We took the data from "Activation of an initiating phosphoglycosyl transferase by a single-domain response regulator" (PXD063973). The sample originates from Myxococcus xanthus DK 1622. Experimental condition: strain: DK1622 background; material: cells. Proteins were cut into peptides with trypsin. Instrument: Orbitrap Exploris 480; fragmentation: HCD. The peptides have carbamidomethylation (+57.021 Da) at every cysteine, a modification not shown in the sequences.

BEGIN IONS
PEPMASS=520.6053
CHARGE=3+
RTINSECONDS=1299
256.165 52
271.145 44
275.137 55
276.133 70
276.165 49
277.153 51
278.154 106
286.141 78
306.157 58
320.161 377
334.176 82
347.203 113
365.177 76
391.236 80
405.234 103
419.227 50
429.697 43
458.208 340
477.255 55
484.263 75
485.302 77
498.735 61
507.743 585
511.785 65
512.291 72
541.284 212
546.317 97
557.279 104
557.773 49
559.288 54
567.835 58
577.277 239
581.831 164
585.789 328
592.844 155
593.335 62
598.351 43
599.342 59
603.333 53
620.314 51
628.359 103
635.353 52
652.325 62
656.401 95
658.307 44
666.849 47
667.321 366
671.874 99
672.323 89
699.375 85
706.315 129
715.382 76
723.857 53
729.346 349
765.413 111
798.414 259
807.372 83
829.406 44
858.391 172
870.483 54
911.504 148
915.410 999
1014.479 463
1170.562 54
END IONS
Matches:
- ILYGVVGEGMGHATR (high, 99%)
Monoisotopic mass: 1558.7926 Da
Error: +0.9 ppm
Backbone bonds with an ion: 13 of 14
Taxon: Myxococcus xanthus
Precursor neutral mass: 1558.794 Da
Stretches of unproven order: T14-R15
Assignments: 256.165 -> internal GVV, 271.145 -> y5 2+, 276.165 -> y2, 277.153 -> internal LY, 286.141 -> internal VGE, 320.161 -> internal YGV, 334.176 -> internal LYG, 347.203 -> y3, 365.177 -> y7 2+, 419.227 -> internal YGVV, 429.697 -> y8 2+, 458.208 -> y9 2+, 484.263 -> y4, 498.735 -> y10-H2O 2+, 507.743 -> y10 2+, 541.284 -> y5, 557.279 -> y11 2+, 577.277 -> y12-NH3 2+, 585.789 -> y12 2+, 658.307 -> y13-H2O 2+, 667.321 -> y13 2+, 672.323 -> y6, 723.857 -> y14 2+, 729.346 -> y7, 858.391 -> y8, 870.483 -> b9-H2O, 915.410 -> y9, 1014.479 -> y10, 1170.562 -> y12